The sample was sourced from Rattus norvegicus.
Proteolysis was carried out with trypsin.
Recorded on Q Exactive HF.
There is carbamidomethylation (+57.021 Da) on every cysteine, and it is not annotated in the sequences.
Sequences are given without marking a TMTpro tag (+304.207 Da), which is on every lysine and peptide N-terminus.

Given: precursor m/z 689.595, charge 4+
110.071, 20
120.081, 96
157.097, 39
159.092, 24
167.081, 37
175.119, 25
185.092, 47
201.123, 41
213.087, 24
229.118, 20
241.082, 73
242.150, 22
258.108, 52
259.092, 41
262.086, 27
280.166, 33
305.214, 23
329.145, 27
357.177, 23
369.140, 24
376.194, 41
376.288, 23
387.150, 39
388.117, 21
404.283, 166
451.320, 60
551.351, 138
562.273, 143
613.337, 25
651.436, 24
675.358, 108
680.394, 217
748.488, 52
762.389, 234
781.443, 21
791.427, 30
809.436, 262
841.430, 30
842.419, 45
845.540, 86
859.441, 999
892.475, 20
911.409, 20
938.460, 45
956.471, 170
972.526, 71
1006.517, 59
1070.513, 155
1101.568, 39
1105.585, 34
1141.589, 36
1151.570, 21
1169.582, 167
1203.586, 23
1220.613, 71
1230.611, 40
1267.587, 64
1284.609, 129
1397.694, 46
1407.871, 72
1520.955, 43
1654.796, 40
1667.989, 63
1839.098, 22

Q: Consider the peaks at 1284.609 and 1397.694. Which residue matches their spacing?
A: It works out to 113.085, which fits leucine or isoleucine (L/I) (residue mass 113.084).

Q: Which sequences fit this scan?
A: VFEEM(ox)NVDLQEELPSLWNSR, 0.99

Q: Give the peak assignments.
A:
* 175.119 = y1
* 376.194 = y3
* 562.273 = y4
* 675.358 = y5
* 762.389 = y6
* 859.441 = y7
* 972.526 = y8
* 1101.568 = y9
* 1230.611 = y10
* 404.283 = b1
* 551.351 = b2
* 680.394 = b3
* 809.436 = b4
* 956.471 = b5
* 1070.513 = b6
* 1169.582 = b7
* 1284.609 = b8
* 1397.694 = b9
* 1654.796 = b11
* 841.430 = y7-18
* 842.419 = y7-17
* 791.427 = b4-18
* 892.475 = b5-64
* 938.460 = b5-18
* 1006.517 = b6-64
* 1105.585 = b7-64
* 1151.570 = b7-18
* 1220.613 = b8-64
* 1267.587 = b8-17
* 376.288 = a1
* 781.443 = a4
* 1141.589 = a7
* 157.097 = int. PS-28
* 167.081 = int. PS-18
* 185.092 = int. PS
* 201.123 = int. SL
* 229.118 = int. DL
* 241.082 = int. EE-18
* 242.150 = int. LQ
* 258.108 = int. QE
* 259.092 = int. EE
* 262.086 = int. M(ox)N
* 329.145 = int. NVD
* 357.177 = int. DLQ
* 369.140 = int. QEE-18
* 387.150 = int. QEE
* 120.081 = imm F
* 159.092 = imm W
* 305.214 = intact tag